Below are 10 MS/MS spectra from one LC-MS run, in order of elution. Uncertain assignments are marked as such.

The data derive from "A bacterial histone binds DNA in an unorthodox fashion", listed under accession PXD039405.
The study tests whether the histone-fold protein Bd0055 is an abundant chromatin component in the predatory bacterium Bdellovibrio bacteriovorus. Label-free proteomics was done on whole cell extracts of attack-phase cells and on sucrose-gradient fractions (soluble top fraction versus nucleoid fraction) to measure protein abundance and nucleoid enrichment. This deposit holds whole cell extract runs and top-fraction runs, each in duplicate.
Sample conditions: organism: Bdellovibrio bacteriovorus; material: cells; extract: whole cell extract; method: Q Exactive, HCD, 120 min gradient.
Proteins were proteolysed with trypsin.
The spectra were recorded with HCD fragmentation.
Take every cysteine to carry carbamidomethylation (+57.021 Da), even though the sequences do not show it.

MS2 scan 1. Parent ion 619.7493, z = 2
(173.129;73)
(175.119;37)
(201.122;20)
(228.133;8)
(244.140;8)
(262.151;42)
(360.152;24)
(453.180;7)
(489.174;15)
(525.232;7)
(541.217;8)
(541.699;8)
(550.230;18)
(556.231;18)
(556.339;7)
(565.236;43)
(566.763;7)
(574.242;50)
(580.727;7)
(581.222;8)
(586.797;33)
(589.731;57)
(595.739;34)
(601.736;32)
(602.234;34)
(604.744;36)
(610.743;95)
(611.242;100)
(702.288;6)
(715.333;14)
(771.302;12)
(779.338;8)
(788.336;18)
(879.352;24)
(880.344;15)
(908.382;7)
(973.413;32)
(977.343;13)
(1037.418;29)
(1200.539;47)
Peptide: VQIEGHCDSR + a calcium ion in place of two protons (+37.947 Da) (site open)
How sure: good
Protein: Peptidoglycan-associated lipoprotein (pal, Q6MQ51)
Residues: 96-105
Taxon: Bdellovibrio bacteriovorus
Interpreted peaks:
mz,ion
175.12,y1
228.13,b2
244.14,y2-H2O
262.15,y2
360.15,y3-NH3
489.17,b8 2+
565.24,b5
610.74,precursor-H2O 2+
611.24,precursor-NH3 2+
702.29,b6
977.34,b8

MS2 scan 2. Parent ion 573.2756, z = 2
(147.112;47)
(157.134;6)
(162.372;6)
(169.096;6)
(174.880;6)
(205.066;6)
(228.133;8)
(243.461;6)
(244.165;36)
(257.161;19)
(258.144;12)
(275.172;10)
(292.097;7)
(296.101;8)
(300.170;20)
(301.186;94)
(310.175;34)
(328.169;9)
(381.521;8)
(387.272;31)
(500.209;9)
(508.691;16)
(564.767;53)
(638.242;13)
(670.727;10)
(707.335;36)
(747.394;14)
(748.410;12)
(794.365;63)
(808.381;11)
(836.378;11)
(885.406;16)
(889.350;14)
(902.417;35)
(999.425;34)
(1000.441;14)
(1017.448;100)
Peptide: KDQEDVVYK with a sodium ion in place of a proton (+21.982 Da); the site is not settled
How sure: good
Protein: Protein translocase subunit SecA (secA, Q6MR29)
Residues: 403-411
Taxon: Bdellovibrio bacteriovorus
Interpreted peaks:
mz,ion
147.11,y1
310.18,y2
564.77,precursor-NH3 2+
638.24,b5
808.38,a7
836.38,b7
885.41,y7-NH3
902.42,y7
999.43,b8
1000.44,y8-NH3
1017.45,y8

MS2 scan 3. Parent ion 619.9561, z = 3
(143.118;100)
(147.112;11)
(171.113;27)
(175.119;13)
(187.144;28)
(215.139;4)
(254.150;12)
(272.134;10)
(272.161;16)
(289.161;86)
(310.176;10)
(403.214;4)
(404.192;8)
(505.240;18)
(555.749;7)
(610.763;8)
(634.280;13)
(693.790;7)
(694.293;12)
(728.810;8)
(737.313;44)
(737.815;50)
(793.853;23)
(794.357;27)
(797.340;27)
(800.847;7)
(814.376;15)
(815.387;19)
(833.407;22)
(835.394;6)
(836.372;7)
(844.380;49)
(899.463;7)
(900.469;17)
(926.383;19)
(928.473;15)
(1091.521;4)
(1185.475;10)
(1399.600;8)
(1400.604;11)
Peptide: no peptide assigned

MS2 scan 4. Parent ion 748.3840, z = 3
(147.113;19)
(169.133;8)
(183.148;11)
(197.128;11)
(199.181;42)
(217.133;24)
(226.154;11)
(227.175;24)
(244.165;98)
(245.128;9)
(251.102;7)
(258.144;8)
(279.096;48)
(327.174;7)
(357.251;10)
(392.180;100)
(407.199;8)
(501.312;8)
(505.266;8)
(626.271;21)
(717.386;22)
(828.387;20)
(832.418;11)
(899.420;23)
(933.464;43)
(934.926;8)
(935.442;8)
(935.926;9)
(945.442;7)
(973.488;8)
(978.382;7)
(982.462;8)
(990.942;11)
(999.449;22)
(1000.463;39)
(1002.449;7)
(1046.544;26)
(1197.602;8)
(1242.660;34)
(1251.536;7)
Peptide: RSPASEAEATPVITDSEGVAVR via the M+1 peak
How sure: good
Matched intensity: 29%
Protein: Outer membrane protein beta-barrel domain-containing protein (B9G79_17755, A0A1Z3NCX3)
Residues: 42-63
Taxon: Bdellovibrio bacteriovorus
Interpreted peaks:
mz,ion
501.31,y5
717.39,y7
828.39,b8
832.42,y8
899.42,b9
933.46,y9
982.46,b10-H2O
1000.46,b10
1046.54,y10
1242.66,y12

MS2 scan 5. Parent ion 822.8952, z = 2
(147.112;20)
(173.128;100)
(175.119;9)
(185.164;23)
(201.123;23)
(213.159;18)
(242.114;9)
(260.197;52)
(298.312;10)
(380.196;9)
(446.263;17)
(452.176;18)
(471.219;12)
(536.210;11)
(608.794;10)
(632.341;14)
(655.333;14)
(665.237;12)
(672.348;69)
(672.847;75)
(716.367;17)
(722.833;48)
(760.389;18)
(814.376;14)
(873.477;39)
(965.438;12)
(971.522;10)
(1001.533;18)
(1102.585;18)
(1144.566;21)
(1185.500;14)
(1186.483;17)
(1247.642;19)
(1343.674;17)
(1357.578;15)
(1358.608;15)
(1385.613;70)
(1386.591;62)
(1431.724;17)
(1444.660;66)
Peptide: SIGGDASQQVYAGELK with a sodium ion in place of a proton (+21.982 Da) (unlocalised)
How sure: tentative
Interpreted peaks:
mz,ion
147.11,y1
173.13,a2
201.12,b2
260.20,y2
446.26,y4
452.18,b5
722.83,y14 2+
814.38,precursor-NH3 2+
965.44,b10
1385.61,b14
1444.66,y14

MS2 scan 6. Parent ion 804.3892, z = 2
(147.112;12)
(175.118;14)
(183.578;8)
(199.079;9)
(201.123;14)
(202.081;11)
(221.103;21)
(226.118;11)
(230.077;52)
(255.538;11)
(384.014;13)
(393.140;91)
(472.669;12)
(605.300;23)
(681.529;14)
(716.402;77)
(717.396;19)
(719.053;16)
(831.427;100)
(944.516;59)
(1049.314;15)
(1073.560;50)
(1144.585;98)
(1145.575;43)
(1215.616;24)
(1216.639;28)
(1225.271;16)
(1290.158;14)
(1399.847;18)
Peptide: NDYAAELN(deam)SNQLVR
How sure: good
Next best: NDYAAELNSN(deam)QLVR [speculative]
Matched intensity: 64%
Protein: Uncharacterized protein (Bd3604, Q6MHE5)
Residues: 142-155
Taxon: Bdellovibrio bacteriovorus
Interpreted peaks for the leading candidate:
mz,ion
175.12,y1
202.08,a2
230.08,b2
393.14,b3
716.40,y6
831.43,y7
944.52,y8
1073.56,y9
1144.59,y10
1215.62,y11

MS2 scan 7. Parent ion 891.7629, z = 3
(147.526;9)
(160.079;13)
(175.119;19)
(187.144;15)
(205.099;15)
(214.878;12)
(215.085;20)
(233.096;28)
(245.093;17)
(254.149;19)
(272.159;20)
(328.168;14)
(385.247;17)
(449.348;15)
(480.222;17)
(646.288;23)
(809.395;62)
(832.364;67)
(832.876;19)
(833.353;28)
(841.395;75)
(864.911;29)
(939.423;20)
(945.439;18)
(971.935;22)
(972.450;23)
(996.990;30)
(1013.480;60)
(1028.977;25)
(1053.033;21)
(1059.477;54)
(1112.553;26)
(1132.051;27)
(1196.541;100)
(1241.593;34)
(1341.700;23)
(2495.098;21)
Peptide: MTIGTILMEPM(ox)QIHNIGENNNER via the M+2 peak
How sure: good
Matched intensity: 61%
Protein: ABC-type dipeptide transport system, ATPase component (dppD, Q6MNM5)
Residues: 409-431
Taxon: Bdellovibrio bacteriovorus
Interpreted peaks:
mz,ion
175.12,y1
205.10,a2
215.09,b2-H2O
233.10,b2
245.09,int. PM(ox)
254.15,int. TIG-H2O
272.16,int. TIG
328.17,b3-H2O
385.25,int. IGTI
646.29,y5
809.40,y14-CH4SO 2+
832.36,y7
832.88,y14-NH3 2+
841.40,y14 2+
945.44,y8
1013.48,b18 2+
1059.48,y9
1196.54,y10

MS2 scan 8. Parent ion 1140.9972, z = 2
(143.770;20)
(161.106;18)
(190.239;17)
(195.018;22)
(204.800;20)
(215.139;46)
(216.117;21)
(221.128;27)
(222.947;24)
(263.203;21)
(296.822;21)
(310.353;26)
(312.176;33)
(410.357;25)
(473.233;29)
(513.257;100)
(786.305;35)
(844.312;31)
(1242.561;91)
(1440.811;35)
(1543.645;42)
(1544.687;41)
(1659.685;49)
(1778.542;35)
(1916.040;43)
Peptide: EIFTMDWDGANMEQVSNHR via the M+1 peak
How sure: tentative
Interpreted peaks:
mz,ion
215.14,a2
312.18,y2
473.23,b4-H2O
513.26,y4
1242.56,y11
1543.65,y13

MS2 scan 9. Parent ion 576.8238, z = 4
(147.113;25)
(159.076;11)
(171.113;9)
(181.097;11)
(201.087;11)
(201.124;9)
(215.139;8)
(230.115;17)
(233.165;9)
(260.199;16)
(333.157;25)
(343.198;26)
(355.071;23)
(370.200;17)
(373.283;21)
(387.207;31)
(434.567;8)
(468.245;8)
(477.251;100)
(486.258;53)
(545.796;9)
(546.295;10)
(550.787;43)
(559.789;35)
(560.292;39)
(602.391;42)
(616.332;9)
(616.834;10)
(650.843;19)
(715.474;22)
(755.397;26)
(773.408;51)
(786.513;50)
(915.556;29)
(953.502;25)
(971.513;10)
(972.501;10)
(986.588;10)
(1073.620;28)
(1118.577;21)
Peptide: HIHLGGGTPTFLSAEALTQLLK
How sure: firm
Matched intensity: 89%
Protein: Coproporphyrinogen-III oxidase (hemN, Q6MHT5)
Residues: 106-127
Taxon: Bdellovibrio bacteriovorus
Interpreted peaks:
mz,ion
147.11,y1
159.08,int. GT
171.11,int. LG
201.09,int. AE
201.12,int. LS
215.14,int. LT
230.12,int. TQ
260.20,y2
343.20,int. LTQ
370.20,b3-H2O
373.28,y3
387.21,b8 2+
477.25,b10-H2O 2+
486.26,b10 2+
546.30,int. PTFLS
550.79,b11-H2O 2+
559.79,b11 2+
560.29,b11 2+ iso1
602.39,y5
616.33,b12 2+
616.83,b12 2+ iso1
650.84,b13-H2O 2+
715.47,y6
755.40,b8-H2O
773.41,b8
786.51,y7
915.56,y8
953.50,b10-H2O
971.51,b10
986.59,y9
1073.62,y10
1118.58,b11

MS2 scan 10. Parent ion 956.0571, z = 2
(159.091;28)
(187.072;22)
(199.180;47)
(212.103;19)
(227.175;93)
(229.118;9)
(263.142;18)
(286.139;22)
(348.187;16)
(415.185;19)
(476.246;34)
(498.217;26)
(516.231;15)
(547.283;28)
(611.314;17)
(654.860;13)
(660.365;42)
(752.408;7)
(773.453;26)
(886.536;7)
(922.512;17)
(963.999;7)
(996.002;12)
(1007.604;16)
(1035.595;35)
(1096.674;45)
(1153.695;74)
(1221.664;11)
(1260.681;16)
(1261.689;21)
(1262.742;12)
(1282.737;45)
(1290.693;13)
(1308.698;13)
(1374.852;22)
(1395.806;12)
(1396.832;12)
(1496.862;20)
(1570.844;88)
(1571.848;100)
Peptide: ILIPNVGLRDGLIWSML via the M+1 peak
How sure: fair
Interpreted peaks:
mz,ion
159.09,immonium W
199.18,a2
227.18,b2
263.14,y2
286.14,int. DGL
1260.68,y11
1261.69,y11 iso1
1374.85,b13
1570.84,y14
1571.85,y14 iso1